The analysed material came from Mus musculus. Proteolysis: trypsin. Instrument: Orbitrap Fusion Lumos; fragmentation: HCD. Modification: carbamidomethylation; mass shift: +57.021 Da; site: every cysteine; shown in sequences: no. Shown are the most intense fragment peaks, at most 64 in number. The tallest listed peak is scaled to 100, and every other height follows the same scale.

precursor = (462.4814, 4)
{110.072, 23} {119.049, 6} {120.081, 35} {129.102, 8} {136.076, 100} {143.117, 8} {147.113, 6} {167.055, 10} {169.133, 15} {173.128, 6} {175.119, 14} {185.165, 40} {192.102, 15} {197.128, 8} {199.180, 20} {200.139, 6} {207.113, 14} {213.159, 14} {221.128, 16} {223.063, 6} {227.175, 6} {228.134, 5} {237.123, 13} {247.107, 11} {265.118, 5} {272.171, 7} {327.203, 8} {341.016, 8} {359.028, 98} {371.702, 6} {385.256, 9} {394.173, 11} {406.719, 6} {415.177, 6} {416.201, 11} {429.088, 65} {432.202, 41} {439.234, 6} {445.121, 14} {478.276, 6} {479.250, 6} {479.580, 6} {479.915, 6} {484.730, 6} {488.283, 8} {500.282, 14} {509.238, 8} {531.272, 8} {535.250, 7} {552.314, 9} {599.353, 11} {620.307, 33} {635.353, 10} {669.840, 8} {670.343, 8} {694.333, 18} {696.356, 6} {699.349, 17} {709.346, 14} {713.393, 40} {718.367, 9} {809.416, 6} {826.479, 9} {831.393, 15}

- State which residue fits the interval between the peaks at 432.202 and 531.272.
  Difference 99.070, in line with valine (V) (residue mass 99.068).

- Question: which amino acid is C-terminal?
  R, that is, arginine.

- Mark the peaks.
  {"175.119": "y1", "432.202": "y3", "531.272": "y4", "694.333": "y5", "831.393": "y6", "416.201": "y6++", "484.730": "y7++", "535.250": "y8++", "620.307": "y10++", "669.840": "y11++", "718.367": "y12++", "479.250": "y12+++", "265.118": "b2", "509.238": "b4", "415.177": "y3-NH3", "247.107": "b2-H2O", "394.173": "b3-H2O", "699.349": "b12-H2O++", "237.123": "a2", "169.133": "int(PV-CO)", "197.128": "int(PV)", "110.072": "immonium H", "120.081": "immonium F", "136.076": "immonium Y", "670.343": "y11++ isotope"}

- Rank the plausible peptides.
  YTFPVGLTHHYVPCR
Conf.: 0.99
Looks chimeric with: VLNVDIPR, charge 2, m/z 463.28; its peaks: b2 213.159, y2 272.171, b3 327.203, y3 385.256, y4 500.282, y5 599.353, y6 713.393, y7 826.479